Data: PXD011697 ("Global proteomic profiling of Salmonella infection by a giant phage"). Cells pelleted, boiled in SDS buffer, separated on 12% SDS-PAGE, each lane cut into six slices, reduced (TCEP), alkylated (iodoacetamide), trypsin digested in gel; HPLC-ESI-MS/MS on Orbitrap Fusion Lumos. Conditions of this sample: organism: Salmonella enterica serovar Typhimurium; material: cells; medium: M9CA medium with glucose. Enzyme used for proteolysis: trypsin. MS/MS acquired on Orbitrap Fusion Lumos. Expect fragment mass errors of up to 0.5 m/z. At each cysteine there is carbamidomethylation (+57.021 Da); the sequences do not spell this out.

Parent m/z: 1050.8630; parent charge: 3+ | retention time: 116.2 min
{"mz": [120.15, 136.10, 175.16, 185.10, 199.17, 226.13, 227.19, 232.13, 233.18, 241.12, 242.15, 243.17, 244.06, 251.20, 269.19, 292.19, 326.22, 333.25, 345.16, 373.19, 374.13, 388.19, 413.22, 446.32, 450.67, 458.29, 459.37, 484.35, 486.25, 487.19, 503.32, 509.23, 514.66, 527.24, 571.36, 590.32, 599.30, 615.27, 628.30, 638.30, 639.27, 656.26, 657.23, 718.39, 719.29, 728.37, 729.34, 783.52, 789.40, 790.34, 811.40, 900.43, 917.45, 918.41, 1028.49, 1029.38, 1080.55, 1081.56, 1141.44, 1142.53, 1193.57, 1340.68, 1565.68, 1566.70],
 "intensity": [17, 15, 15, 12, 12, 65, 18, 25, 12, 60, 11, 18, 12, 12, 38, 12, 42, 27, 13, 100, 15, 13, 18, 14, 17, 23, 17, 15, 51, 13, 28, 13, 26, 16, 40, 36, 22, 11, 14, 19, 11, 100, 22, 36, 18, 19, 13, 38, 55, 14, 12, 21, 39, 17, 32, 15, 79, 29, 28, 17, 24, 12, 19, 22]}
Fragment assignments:
175.16	y1 +R
232.13	y2 +G
333.25	y3 +T
446.32	y4 +L
503.32	y5 +G
590.32	y6 +S
718.39	y7 +Q
789.40	y8 +A
917.45	y9 +Q
1080.55	y10 +Y
1193.57	y11 +I
1340.68	y12 +F
1565.68	y14 +PQ
783.52	y14^2
269.19	b2 +[Delta:H(2)C(2)]-EL
326.22	b3 +G
413.22	b4 +S
527.24	b5 +N
656.26	b6 +E
900.43	b8 +PF
1028.49	b9 +Q
1141.44	b10 +L
571.36	b10^2
486.25	y5-17
251.20	b2-18
509.23	b5-18
638.30	b6-18
241.12	a2
120.15	F immonium
136.10	Y immonium
487.19	y5-17 M+1
657.23	b6 M+1
719.29	y7 M+1
790.34	y8 M+1
918.41	y9 M+1
1029.38	b9 M+1
1081.56	y10 M+1
1142.53	b10 M+1
1566.70	y14 M+1
Sequence: [Delta:H(2)C(2)]-ELGSNEPFQLLETTPQFIYQAQSGLTGR - good, 90%
Modified residues: an acetaldehyde adduct on the N-terminus
Calculated monoisotopic mass: 3149.5669 Da
Precursor error: +0.1 ppm
Share of listed intensity explained: 69%
Residues the ladder does not order: E1-L2, P7-F8, L11-T14, P15-Q16